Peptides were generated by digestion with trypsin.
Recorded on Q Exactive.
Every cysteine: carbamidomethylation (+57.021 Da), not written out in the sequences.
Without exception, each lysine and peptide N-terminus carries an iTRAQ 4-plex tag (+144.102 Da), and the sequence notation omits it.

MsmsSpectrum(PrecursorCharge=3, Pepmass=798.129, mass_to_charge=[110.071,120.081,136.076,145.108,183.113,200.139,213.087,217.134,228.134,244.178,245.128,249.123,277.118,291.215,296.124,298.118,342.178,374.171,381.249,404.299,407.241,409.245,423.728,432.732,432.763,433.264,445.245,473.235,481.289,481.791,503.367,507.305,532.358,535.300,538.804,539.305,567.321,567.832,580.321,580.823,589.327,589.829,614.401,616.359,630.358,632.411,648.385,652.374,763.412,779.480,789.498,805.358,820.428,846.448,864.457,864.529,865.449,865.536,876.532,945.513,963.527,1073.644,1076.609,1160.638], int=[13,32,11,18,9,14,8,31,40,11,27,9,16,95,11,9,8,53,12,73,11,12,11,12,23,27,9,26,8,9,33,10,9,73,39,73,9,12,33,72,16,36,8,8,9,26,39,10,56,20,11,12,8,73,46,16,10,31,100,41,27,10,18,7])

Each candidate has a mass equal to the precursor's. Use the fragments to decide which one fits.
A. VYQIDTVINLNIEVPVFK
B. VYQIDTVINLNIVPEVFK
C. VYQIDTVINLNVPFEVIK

C fits best. b and y ion matches: 9 for A, 9 for B and 14 for C.

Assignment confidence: 0.99
Ions assigned: imm. F (120.08), imm. Y (136.08), cleaved tag (145.11), internal-IN-CO (200.14), internal-PF-CO (217.13), internal-IN (228.13), b1 (244.18), internal-PF (245.13), internal-FE-CO (249.12), internal-FE (277.12), y1 (291.22), internal-NLN (342.18), internal-PFE (374.17), y2 (404.30), b2 (407.24), y3 (503.37), a3 (507.31), b3 (535.30), y4-H2O (614.40), y4 (632.41), b4 (648.39), b5 (763.41), y5 (779.48), b6-H2O (846.45), b6 (864.46), y6 (876.53), b7-H2O (945.51), b7 (963.53), b8 (1076.61)